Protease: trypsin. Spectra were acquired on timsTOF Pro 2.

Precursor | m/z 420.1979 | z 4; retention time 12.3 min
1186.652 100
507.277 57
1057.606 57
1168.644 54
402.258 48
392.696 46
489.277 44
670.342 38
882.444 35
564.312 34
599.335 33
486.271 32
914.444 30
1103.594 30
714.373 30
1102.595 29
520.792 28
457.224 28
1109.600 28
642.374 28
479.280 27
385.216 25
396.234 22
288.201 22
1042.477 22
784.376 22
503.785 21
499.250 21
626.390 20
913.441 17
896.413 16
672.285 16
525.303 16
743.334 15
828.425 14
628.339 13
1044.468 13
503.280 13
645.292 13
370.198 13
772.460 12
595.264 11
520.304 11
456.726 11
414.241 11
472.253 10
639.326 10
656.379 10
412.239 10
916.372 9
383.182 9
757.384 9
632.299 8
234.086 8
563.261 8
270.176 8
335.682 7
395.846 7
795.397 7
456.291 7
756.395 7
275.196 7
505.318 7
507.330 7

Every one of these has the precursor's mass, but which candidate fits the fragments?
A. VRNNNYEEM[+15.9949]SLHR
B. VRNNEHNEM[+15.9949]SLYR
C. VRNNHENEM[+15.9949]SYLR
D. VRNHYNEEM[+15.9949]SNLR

D, VRNHYNEEM[+15.9949]SNLR.

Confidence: 99%
Labelled peaks:
288.20 → y2
383.18 → y6++
385.22 → y3-NH3
392.70 → b6++
457.22 → b7++
472.25 → y4-NH3
479.28 → a4
489.28 → y4
507.28 → b4
595.26 → b9++
670.34 → b5
743.33 → b12-H2O++
756.40 → a6
784.38 → b6
896.41 → b7-NH3
913.44 → b7
1042.48 → b8